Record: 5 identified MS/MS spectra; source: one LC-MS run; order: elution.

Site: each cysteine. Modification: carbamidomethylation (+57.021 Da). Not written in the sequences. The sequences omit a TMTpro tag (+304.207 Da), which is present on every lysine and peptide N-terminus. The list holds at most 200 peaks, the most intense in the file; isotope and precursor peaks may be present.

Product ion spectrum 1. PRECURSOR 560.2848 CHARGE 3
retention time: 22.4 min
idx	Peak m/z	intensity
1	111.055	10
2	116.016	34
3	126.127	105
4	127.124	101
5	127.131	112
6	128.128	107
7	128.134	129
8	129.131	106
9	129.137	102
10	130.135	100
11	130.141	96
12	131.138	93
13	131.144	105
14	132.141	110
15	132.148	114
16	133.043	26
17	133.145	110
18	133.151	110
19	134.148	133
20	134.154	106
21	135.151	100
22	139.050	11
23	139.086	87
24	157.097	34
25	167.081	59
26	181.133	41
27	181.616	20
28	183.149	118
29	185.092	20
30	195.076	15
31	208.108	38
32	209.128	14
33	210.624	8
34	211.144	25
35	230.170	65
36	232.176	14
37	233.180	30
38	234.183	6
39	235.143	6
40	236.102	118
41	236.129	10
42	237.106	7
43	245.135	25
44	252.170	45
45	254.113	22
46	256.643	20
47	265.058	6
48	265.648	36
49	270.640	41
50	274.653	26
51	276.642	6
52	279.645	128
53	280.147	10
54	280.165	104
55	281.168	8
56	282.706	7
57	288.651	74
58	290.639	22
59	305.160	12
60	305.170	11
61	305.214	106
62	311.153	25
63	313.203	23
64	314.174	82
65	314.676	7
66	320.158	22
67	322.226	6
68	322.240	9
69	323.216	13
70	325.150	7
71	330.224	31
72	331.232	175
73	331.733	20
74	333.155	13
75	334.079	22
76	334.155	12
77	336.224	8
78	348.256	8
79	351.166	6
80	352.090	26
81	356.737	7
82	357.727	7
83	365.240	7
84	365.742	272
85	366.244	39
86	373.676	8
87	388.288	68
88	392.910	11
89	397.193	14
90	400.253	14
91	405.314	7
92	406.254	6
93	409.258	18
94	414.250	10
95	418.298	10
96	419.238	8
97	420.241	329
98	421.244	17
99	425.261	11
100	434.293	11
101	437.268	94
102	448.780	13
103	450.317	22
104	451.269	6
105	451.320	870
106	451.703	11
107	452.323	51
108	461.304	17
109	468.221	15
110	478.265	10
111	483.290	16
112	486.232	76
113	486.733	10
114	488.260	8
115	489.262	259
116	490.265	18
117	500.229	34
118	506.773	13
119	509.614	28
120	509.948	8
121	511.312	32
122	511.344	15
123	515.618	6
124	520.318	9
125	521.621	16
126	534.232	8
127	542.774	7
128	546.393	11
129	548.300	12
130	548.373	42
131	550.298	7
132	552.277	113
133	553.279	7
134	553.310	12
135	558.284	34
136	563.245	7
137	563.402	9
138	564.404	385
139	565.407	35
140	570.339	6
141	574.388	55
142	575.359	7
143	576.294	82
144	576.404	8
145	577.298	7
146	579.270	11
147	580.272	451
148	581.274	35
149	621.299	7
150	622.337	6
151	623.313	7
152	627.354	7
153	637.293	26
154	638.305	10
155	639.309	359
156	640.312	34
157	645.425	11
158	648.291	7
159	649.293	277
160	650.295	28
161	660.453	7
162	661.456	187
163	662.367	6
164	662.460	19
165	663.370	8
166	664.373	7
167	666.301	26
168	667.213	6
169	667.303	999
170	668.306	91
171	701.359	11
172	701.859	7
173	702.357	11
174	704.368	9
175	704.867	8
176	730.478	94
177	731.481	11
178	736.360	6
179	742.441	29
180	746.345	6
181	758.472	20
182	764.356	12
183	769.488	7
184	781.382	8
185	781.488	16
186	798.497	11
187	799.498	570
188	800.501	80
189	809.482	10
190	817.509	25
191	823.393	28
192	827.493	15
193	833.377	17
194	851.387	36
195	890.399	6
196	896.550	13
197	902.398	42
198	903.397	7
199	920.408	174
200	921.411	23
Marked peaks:
* 126.127 = reporter
* 127.124 = reporter
* 127.131 = reporter
* 128.128 = reporter
* 128.134 = reporter
* 129.131 = reporter
* 129.137 = reporter
* 130.135 = reporter
* 130.141 = reporter
* 131.138 = reporter
* 131.144 = reporter
* 132.141 = reporter
* 132.148 = reporter
* 133.043 = immonium C(cam)
* 133.145 = reporter
* 133.151 = reporter
* 134.148 = reporter
* 134.154 = reporter
* 135.151 = reporter
* 157.097 = int(SP-CO)
* 167.081 = int(SP-H2O)
* 183.149 = int(PL-CO)
* 185.092 = int(SP)
* 211.144 = int(PL)
* 265.058 = int(S[Phospho]P)
* 282.706 = y2^2
* 305.214 = cleaved tag
* 331.232 = y3^2
* 331.733 = y3^2 M+1
* 334.079 = int(PSS[Phospho]-H2O)
* 352.090 = int(PSS[Phospho])
* 365.742 = y4-H3PO4^2
* 366.244 = y4-H3PO4^2 M+1
* 409.258 = y5-H3PO4^2
* 420.241 = b1
* 421.244 = b1 M+1
* 434.293 = y1-NH3
* 451.320 = y1
* 452.323 = y1 M+1
* 506.773 = y6^2
* 546.393 = y2-H2O
* 552.277 = a2
* 553.279 = a2 M+1
* 564.404 = y2
* 565.407 = y2 M+1
* 580.272 = b2
* 581.274 = b2 M+1
* 621.299 = y8-H2O^2
* 639.309 = a3
* 640.312 = a3 M+1
* 649.293 = b3-H2O
* 650.295 = b3-H2O M+1
* 661.456 = y3
* 662.460 = y3 M+1
* 667.303 = b3
* 668.306 = b3 M+1
* 730.478 = y4-H3PO4
* 731.481 = y4-H3PO4 M+1
* 736.360 = a4
* 746.345 = b4-H2O
* 764.356 = b4
* 817.509 = y5-H3PO4
* 823.393 = a5
* 833.377 = b5-H2O
* 851.387 = b5
* 920.408 = b6-H3PO4
* 921.411 = b6-H3PO4 M+1
Sequence: DCSPSS[Phospho]PLK
Confidence: near certain
Monoisotopic mass: 1677.8294 Da
Mass error: +1.9 ppm
Explained intensity: 68%
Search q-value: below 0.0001
Neutral mass: 1677.833 Da
Stretches of unproven order: none

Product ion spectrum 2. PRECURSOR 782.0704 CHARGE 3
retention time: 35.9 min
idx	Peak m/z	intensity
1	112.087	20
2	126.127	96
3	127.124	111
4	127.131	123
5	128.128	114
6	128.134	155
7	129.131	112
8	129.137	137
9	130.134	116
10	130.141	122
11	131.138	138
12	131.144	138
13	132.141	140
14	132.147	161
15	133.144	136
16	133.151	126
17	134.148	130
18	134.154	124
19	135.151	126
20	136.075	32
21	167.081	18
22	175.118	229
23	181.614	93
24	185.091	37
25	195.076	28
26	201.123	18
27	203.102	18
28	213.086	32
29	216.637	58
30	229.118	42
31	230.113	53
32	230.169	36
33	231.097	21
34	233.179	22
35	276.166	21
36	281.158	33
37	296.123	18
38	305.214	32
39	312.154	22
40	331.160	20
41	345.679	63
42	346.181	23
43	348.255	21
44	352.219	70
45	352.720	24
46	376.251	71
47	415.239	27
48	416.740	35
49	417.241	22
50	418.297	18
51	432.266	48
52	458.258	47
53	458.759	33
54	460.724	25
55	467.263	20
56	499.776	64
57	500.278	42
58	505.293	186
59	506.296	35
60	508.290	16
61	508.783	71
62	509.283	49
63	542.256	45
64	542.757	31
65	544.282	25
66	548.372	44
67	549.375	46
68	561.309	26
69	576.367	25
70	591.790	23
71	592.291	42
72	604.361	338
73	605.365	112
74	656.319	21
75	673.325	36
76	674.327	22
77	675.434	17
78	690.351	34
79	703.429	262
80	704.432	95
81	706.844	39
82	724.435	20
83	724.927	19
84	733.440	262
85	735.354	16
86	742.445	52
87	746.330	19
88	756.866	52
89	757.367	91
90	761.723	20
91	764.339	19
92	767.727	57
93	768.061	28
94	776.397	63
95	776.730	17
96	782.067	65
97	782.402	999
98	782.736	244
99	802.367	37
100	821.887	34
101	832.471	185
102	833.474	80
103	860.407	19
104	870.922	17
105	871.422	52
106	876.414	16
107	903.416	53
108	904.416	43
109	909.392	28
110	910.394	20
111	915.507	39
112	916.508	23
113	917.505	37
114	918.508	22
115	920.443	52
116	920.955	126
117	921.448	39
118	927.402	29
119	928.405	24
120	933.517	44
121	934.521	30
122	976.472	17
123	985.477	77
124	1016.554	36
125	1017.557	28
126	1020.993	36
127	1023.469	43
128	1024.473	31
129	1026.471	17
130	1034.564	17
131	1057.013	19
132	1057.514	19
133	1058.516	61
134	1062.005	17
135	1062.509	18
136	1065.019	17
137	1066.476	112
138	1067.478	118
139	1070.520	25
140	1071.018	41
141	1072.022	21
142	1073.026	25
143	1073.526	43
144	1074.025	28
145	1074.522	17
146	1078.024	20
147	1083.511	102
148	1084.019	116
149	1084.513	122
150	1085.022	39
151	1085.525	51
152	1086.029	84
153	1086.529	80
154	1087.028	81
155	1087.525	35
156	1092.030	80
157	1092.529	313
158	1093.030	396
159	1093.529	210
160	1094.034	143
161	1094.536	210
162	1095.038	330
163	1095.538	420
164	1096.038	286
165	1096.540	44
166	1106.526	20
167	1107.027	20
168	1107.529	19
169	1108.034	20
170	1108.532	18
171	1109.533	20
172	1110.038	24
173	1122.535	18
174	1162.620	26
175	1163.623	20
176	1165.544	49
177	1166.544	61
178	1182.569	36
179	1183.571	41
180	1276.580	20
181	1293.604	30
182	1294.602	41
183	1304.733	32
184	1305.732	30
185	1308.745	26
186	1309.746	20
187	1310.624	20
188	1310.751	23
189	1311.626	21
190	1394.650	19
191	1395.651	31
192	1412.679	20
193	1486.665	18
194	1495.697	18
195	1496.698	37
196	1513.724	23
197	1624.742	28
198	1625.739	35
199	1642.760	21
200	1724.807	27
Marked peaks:
* 112.087 = immonium R-NH3
* 126.127 = reporter
* 127.124 = reporter
* 127.131 = reporter
* 128.128 = reporter
* 128.134 = reporter
* 129.131 = reporter
* 129.137 = reporter
* 130.134 = reporter
* 130.141 = reporter
* 131.138 = reporter
* 131.144 = reporter
* 132.141 = reporter
* 132.147 = reporter
* 133.144 = reporter
* 133.151 = reporter
* 134.148 = reporter
* 134.154 = reporter
* 135.151 = reporter
* 136.075 = immonium Y
* 175.118 = y1
* 185.091 = int(TT-H2O)
* 201.123 = int(EV-CO)
* 203.102 = int(TT)
* 213.086 = int(ET-H2O)
* 216.637 = y3^2
* 229.118 = int(EV)
* 230.113 = int(TQ)
* 231.097 = int(ET)
* 281.158 = y4^2
* 305.214 = cleaved tag
* 331.160 = int(TTQ)
* 345.679 = y5^2
* 346.181 = y5^2 M+1
* 348.255 = a1
* 376.251 = b1
* 415.239 = y3-NH3
* 432.266 = y3
* 460.724 = y7^2
* 505.293 = b2
* 506.296 = b2 M+1
* 542.256 = y8^2
* 542.757 = y8^2 M+1
* 544.282 = y4-NH3
* 561.309 = y4
* 576.367 = a3
* 591.790 = y9^2
* 604.361 = b3
* 605.365 = b3 M+1
* 673.325 = y5-NH3
* 674.327 = y5-NH3 M+1
* 675.434 = a4
* 690.351 = y5
* 703.429 = b4
* 704.432 = b4 M+1
* 756.866 = y12^2
* 757.367 = y12^2 M+1
* 776.397 = precursor-NH3^3
* 776.730 = precursor-NH3^3 M+1
* 782.067 = precursor^3
* 802.367 = y6-NH3
* 832.471 = b5
* 833.474 = b5 M+1
* 870.922 = y14^2
* 903.416 = y7-NH3
* 904.416 = y7-NH3 M+1
* 915.507 = b6-H2O
* 916.508 = b6-H2O M+1
* 920.443 = y7
* 921.448 = y7 M+1
* 933.517 = b6
* 934.521 = b6 M+1
* 976.472 = y16-NH3^2
* 1016.554 = b7-H2O
* 1017.557 = b7-H2O M+1
* 1034.564 = b7
* 1066.476 = y8-NH3
* 1067.478 = y8-NH3 M+1
* 1083.511 = y8
* 1084.513 = y8 M+1
* 1085.525 = y8 M+2
* 1162.620 = b8
* 1163.623 = b8 M+1
* 1165.544 = y9-NH3
* 1166.544 = y9-NH3 M+1
* 1182.569 = y9
* 1183.571 = y9 M+1
* 1293.604 = y10-NH3
* 1294.602 = y10-NH3 M+1
* 1310.624 = y10
* 1311.626 = y10 M+1
* 1394.650 = y11-NH3
* 1395.651 = y11-NH3 M+1
* 1495.697 = y12-NH3
* 1624.742 = y13-NH3
* 1625.739 = y13-NH3 M+1
Sequence: AEVVETTQVYTEEETRR
Confidence: near certain
Monoisotopic mass: 2343.1879 Da
Mass error: +0.6 ppm
Explained intensity: 48%
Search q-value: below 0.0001
Neutral mass: 2343.189 Da
Stretches of unproven order: T11-E12, T15-R16

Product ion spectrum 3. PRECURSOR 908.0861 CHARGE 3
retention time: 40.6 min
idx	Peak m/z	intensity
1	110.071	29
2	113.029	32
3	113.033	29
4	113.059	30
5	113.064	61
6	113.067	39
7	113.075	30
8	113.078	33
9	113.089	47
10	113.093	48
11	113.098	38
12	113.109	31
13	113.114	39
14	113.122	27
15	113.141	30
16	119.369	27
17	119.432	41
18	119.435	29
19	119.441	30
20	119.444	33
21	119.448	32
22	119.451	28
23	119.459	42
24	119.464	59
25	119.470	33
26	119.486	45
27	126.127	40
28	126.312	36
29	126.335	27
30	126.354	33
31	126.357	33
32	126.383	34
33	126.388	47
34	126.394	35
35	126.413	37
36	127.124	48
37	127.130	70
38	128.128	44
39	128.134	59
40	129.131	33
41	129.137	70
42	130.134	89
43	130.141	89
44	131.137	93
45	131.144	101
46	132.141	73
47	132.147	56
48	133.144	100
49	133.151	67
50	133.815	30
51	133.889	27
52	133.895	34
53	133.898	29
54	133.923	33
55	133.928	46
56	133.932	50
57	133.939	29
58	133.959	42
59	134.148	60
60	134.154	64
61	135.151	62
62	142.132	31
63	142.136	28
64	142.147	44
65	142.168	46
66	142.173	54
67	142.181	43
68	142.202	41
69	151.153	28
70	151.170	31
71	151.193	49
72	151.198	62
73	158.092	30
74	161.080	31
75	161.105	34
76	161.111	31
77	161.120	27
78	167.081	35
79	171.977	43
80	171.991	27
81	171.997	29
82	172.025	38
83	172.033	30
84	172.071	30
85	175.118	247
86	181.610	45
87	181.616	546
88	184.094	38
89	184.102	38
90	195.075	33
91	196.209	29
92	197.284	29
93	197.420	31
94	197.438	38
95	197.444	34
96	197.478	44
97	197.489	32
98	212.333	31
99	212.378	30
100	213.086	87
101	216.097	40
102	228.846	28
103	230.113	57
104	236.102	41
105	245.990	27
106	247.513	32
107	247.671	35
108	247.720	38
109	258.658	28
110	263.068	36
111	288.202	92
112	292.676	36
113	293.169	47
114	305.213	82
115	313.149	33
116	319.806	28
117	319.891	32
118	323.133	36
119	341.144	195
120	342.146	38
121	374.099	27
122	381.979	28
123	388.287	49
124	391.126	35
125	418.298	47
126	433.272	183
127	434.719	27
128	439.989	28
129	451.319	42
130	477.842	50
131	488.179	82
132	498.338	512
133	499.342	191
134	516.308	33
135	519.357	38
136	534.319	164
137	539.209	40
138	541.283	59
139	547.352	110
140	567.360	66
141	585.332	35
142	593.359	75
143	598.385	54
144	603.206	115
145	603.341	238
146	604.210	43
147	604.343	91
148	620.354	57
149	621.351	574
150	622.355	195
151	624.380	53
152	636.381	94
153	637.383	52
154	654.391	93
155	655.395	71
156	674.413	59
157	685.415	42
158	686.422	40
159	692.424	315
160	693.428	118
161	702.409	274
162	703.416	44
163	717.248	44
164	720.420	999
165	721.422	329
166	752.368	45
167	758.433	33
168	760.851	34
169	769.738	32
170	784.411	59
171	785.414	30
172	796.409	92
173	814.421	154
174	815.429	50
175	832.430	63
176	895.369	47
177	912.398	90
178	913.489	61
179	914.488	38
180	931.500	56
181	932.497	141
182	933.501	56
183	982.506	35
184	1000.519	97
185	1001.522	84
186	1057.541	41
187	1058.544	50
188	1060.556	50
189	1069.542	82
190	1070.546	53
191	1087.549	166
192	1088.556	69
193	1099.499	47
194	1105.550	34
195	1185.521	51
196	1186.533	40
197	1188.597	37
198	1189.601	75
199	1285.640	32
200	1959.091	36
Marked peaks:
* 126.127 = reporter
* 127.124 = reporter
* 127.130 = reporter
* 128.128 = reporter
* 128.134 = reporter
* 129.131 = reporter
* 129.137 = reporter
* 130.134 = reporter
* 130.141 = reporter
* 131.137 = reporter
* 131.144 = reporter
* 132.141 = reporter
* 132.147 = reporter
* 133.144 = reporter
* 133.151 = reporter
* 134.148 = reporter
* 134.154 = reporter
* 135.151 = reporter
* 158.092 = y1-NH3
* 175.118 = y1
* 213.086 = int(PD)
* 216.097 = int(NT)
* 263.068 = int(M[Oxidation]D)
* 288.202 = y2
* 305.213 = cleaved tag
* 341.144 = int(PDQ)
* 342.146 = int(PDQ) M+1
* 391.126 = int(DQM[Oxidation])
* 433.272 = b1
* 488.179 = int(PDQM[Oxidation])
* 498.338 = y4
* 499.342 = y4 M+1
* 516.308 = b2-H2O
* 534.319 = b2
* 567.360 = y5-H3PO4
* 593.359 = a3
* 603.206 = int(PDQM[Oxidation]D)
* 603.341 = b3-H2O
* 604.210 = int(PDQM[Oxidation]D) M+1
* 604.343 = b3-H2O M+1
* 621.351 = b3
* 622.355 = b3 M+1
* 654.391 = y6-H3PO4
* 655.395 = y6-H3PO4 M+1
* 692.424 = a4
* 693.428 = a4 M+1
* 702.409 = b4-H2O
* 703.416 = b4-H2O M+1
* 717.248 = int(PDQM[Oxidation]DN)
* 720.420 = b4
* 721.422 = b4 M+1
* 752.368 = y6
* 814.421 = y7-H3PO4
* 815.429 = y7-H3PO4 M+1
* 895.369 = y7-NH3
* 912.398 = y7
* 913.489 = y8-H3PO4
* 914.488 = y8-H3PO4 M+1
* 932.497 = b6
* 933.501 = b6 M+1
* 1000.519 = y9-H3PO4
* 1001.522 = y9-H3PO4 M+1
* 1060.556 = b7
* 1087.549 = y10-H3PO4
* 1088.556 = y10-H3PO4 M+1
* 1185.521 = y10
* 1186.533 = y10 M+1
* 1188.597 = y11-H3PO4
Sequence: QTSVPDQM[Oxidation]DNTSSVCSS[Phospho]PLIR
Confidence: near certain
Monoisotopic mass: 2721.2312 Da
Mass error: +2.0 ppm
Explained intensity: 59%
Neutral mass: 2721.236 Da
Stretches of unproven order: P5-D6, M8-T11, S12-V14, S16-S17, P18-L19

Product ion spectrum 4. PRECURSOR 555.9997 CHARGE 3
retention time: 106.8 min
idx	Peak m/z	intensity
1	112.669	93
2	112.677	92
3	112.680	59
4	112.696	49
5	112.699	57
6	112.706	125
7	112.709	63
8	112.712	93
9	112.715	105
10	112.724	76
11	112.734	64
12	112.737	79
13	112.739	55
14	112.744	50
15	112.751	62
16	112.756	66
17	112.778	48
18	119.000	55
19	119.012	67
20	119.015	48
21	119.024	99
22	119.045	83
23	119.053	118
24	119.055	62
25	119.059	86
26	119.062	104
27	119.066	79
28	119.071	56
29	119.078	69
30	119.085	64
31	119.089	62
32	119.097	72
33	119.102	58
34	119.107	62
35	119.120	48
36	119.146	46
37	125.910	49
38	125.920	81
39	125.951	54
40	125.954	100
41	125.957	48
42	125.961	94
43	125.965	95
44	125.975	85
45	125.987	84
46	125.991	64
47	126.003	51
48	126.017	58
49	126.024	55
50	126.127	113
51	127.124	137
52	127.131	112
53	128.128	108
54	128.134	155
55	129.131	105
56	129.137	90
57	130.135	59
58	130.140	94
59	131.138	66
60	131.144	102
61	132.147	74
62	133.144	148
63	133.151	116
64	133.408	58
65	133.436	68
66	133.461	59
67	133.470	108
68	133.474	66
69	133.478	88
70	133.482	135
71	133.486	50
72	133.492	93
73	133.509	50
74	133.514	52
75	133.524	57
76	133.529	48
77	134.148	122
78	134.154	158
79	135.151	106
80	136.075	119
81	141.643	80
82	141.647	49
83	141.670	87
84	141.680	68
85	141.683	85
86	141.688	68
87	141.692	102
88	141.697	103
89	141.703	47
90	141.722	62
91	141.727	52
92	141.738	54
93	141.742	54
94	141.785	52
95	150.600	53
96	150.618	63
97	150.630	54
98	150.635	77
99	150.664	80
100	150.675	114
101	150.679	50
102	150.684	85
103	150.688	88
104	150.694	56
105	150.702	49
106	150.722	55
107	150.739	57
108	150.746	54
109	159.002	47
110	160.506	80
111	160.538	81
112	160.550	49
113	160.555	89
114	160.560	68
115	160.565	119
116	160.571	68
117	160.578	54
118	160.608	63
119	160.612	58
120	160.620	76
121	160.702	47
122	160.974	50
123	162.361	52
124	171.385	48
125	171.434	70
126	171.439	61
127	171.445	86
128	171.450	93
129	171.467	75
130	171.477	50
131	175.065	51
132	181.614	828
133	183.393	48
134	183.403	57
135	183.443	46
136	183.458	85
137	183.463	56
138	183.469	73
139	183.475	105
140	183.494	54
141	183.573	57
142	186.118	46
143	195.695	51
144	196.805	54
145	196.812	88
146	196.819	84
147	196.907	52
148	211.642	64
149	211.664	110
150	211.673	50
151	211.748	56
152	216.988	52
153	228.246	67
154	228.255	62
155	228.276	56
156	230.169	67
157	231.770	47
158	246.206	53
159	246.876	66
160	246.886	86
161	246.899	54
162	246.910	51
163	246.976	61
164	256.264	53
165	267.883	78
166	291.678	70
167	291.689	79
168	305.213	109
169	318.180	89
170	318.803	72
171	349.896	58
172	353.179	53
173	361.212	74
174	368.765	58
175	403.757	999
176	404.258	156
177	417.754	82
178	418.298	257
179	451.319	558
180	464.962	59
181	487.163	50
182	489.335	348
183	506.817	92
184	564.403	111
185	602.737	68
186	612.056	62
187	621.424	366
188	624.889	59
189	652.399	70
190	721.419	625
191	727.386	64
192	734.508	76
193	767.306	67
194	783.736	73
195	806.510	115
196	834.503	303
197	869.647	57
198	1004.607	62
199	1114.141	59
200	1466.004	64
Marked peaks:
* 126.127 = reporter
* 127.124 = reporter
* 127.131 = reporter
* 128.128 = reporter
* 128.134 = reporter
* 129.131 = reporter
* 129.137 = reporter
* 130.135 = reporter
* 130.140 = reporter
* 131.138 = reporter
* 131.144 = reporter
* 132.147 = reporter
* 133.144 = reporter
* 133.151 = reporter
* 134.148 = reporter
* 134.154 = reporter
* 135.151 = reporter
* 136.075 = immonium Y
* 305.213 = cleaved tag
* 418.298 = b1
* 451.319 = y1
* 489.335 = b2
* 564.403 = y2
* 621.424 = y3
* 652.399 = b3
* 721.419 = b4-H3PO4
* 734.508 = y4
* 834.503 = b5-H3PO4
* 1004.607 = b7-H3PO4
Sequence: IAYS[Phospho]LLGLK
Confidence: near certain
Monoisotopic mass: 1664.9763 Da
Mass error: +0.6 ppm
Explained intensity: 27%
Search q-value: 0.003
Neutral mass: 1664.977 Da
Stretches of unproven order: S4-L5

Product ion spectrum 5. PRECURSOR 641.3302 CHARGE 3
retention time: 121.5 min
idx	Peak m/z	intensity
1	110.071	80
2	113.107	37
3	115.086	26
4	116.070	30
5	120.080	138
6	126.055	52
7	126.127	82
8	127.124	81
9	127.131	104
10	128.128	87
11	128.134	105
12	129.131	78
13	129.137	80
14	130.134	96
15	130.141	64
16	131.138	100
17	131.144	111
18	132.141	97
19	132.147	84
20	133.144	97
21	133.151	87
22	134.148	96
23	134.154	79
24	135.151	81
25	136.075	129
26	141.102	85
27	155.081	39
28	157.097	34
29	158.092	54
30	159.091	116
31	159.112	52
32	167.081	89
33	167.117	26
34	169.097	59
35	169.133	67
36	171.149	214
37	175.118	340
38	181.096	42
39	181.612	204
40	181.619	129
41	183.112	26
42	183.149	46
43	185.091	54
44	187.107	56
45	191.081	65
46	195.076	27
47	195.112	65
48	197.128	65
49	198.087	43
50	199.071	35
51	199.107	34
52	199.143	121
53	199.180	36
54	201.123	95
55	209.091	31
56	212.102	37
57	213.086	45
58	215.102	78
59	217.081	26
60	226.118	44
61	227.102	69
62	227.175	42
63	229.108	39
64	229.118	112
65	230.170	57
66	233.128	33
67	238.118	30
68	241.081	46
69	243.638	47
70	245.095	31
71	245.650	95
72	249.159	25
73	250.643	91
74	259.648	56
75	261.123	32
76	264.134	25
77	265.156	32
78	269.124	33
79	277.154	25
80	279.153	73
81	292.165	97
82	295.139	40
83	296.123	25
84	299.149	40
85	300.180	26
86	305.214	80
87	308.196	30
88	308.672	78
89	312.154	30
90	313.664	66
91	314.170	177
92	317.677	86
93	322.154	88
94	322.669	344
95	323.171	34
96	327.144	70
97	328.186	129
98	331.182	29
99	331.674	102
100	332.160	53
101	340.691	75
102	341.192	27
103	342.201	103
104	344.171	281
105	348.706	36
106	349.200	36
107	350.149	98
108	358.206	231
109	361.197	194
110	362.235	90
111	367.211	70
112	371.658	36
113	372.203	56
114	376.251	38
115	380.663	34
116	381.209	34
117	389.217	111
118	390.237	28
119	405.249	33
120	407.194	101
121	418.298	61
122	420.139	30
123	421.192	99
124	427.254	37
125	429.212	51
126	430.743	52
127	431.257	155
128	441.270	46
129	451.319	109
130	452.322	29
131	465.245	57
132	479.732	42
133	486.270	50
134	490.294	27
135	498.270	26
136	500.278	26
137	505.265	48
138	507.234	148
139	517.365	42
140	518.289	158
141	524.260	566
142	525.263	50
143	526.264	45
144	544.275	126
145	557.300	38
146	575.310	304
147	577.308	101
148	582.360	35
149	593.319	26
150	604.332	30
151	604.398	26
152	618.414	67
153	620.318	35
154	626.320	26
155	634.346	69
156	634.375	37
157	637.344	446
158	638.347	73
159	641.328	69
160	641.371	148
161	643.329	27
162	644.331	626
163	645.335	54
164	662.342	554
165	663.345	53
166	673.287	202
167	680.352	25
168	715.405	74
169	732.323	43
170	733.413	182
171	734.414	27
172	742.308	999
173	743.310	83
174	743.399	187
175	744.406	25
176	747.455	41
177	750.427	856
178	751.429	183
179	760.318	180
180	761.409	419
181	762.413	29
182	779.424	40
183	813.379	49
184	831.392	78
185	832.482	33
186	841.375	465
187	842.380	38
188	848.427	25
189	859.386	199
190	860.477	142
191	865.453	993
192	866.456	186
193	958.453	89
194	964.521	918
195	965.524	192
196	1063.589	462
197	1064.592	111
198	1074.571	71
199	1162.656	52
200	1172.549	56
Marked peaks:
* 126.127 = reporter
* 127.124 = reporter
* 127.131 = reporter
* 128.128 = reporter
* 128.134 = reporter
* 129.131 = reporter
* 129.137 = reporter
* 130.134 = reporter
* 130.141 = reporter
* 131.138 = reporter
* 131.144 = reporter
* 132.141 = reporter
* 132.147 = reporter
* 133.144 = reporter
* 133.151 = reporter
* 134.148 = reporter
* 134.154 = reporter
* 135.151 = reporter
* 136.075 = immonium Y
* 158.092 = y1-NH3
* 159.091 = immonium W
* 159.112 = int(SV-CO)
* 169.097 = int(SV-H2O)
* 171.149 = int(VV-CO)
* 175.118 = y1
* 187.107 = int(SV)
* 199.143 = int(VV)
* 199.180 = int(LL-CO)
* 201.123 = int(DL-CO)
* 215.102 = int(VD)
* 227.175 = int(LL)
* 229.118 = int(DL)
* 249.159 = int(LY-CO)
* 277.154 = int(LY)
* 305.214 = cleaved tag
* 314.170 = int(VVD)
* 322.154 = int(YW-CO)
* 328.186 = int(VDL)
* 342.201 = int(DLL)
* 344.171 = y2-NH3
* 350.149 = int(YW)
* 361.197 = y2
* 362.235 = b1
* 390.237 = int(LLY)
* 427.254 = int(VVDL)
* 431.257 = b2-H3PO4
* 441.270 = int(VDLL)
* 505.265 = int(DLLY)
* 507.234 = y3-NH3
* 518.289 = b3-H3PO4
* 524.260 = y3
* 525.263 = y3 M+1
* 575.310 = b4-H3PO4
* 620.318 = y4-NH3
* 637.344 = y4
* 638.347 = y4 M+1
* 641.328 = precursor^3
* 662.342 = b5-H3PO4
* 663.345 = b5-H3PO4 M+1
* 673.287 = b4
* 732.323 = a5
* 742.308 = b5-H2O
* 743.310 = b5-H2O M+1
* 750.427 = y5
* 751.429 = y5 M+1
* 760.318 = b5
* 761.409 = b6-H3PO4
* 762.413 = b6-H3PO4 M+1
* 831.392 = a6
* 841.375 = b6-H2O
* 842.380 = b6-H2O M+1
* 848.427 = y6-NH3
* 859.386 = b6
* 860.477 = b7-H3PO4
* 865.453 = y6
* 866.456 = y6 M+1
* 958.453 = b7
* 964.521 = y7
* 965.524 = y7 M+1
* 1063.589 = y8
* 1064.592 = y8 M+1
* 1074.571 = b9-H3PO4
* 1162.656 = y9
* 1172.549 = b9
Sequence: GS[Phospho]SGSVVVDLLYWR
Confidence: very likely
Next best: GSS[Phospho]GSVVVDLLYWR - long shot
The fragments leave the site open.
Monoisotopic mass: 1920.9671 Da
Mass error: +0.9 ppm
Explained intensity: 66%
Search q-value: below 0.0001
Neutral mass: 1920.969 Da
Stretches of unproven order: S2-G4

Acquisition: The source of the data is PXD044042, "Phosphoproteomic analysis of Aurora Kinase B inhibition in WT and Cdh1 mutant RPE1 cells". Sample source (organism): Homo sapiens. Experimental condition: strain: RPE1; material: cells; tmt mix: wild type and Cdh1 mutant, barasertib and untreated. enzyme=trypsin. Setup: Orbitrap Eclipse, HCD.